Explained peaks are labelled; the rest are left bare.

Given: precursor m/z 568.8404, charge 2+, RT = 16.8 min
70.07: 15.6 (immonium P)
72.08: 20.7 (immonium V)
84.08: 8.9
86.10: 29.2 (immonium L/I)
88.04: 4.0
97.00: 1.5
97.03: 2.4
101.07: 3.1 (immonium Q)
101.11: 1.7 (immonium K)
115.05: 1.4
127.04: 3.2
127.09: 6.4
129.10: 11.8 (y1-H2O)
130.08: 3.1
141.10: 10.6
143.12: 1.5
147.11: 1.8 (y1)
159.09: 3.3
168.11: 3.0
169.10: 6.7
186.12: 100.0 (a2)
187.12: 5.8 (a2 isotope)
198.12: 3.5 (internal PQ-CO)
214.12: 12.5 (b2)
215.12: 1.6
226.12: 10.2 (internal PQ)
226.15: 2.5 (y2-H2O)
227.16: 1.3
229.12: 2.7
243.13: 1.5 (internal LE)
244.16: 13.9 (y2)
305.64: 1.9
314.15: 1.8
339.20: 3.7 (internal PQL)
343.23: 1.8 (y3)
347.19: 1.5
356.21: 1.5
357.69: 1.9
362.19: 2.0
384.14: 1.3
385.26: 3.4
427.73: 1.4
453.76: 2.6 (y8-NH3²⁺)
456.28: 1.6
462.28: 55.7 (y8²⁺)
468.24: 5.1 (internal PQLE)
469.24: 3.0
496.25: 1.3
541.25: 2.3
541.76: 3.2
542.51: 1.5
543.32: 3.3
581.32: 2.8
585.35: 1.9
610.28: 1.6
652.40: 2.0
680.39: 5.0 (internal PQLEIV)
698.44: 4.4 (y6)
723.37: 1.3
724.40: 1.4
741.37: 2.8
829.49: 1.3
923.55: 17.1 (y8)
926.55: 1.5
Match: NVPQLEIVPK, probability 98%
PTMs: none
Elemental formula: C52H89N13O15
Theoretical neutral mass: 1135.6601 Da
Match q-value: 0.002
Precursor neutral mass: 1135.666 Da
Specificity: one end was not made by the enzyme
Order taken from the database: N1-V2, P3-Q4, L5-I7

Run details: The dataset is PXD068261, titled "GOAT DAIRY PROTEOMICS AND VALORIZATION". Sample organism: Capra hircus. Whey proteomes of goat colostrum, transitional milk and mature milk were compared to assess whether transitional milk could substitute for colostrum in feeding newborn kids. Five pooled samples per lactation stage were analysed by shotgun proteomics. Whey obtained by ultracentrifugation, 30 kDa ultrafiltration, reduction, alkylation, tryptic digestion with ProteaseMAX; reversed-phase peptide mapping column, 0-40% acetonitrile gradient, positive-mode auto MS/MS on Q-TOF. Experimental condition: strain: Murciano-Granadina; material: mature milk whey; time: full lactation; method: reversed-phase LC-MS/MS, positive mode, Q-TOF. Proteins were cut into peptides with trypsin.